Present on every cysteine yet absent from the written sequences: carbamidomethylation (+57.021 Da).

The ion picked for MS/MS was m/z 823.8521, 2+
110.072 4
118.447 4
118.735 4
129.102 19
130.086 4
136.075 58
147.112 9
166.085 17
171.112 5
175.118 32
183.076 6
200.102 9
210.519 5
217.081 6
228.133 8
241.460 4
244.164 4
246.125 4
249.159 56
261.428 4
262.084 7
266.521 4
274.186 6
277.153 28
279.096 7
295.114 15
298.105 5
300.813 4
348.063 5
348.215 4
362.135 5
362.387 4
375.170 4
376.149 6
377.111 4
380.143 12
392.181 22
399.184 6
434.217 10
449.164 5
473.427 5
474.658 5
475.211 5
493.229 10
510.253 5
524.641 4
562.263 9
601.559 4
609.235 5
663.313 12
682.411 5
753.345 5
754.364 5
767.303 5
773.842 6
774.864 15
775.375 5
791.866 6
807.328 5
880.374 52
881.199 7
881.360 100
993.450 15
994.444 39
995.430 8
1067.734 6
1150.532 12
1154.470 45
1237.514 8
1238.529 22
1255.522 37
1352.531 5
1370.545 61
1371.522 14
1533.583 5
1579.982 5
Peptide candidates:
1) IYDTCIGCTQ[Deamidated]CVR - 0.60
Measured neutral mass: 1645.690 Da
Annotated peaks:
175.118,y1
274.186,y2
434.217,y3
881.360,y7
994.444,y8
1154.470,y9
1255.522,y10
1370.545,y11
767.303,y12(2+)
277.153,b2
392.181,b3
493.229,b4
1237.514,y10-18
1352.531,y11-18
249.159,a2
171.112,int IG
217.081,int DT
262.084,int TC
279.096,int YD
362.135,int YDT-18
375.170,int TCI
377.111,int DTC
380.143,int YDT
136.075,immonium Y

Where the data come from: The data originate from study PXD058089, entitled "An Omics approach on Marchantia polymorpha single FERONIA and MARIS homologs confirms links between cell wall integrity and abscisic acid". Sample source (organism): Marchantia polymorpha. For digestion, trypsin was used. The mass spectrometer used was Q Exactive Plus, with HCD as the fragmentation method.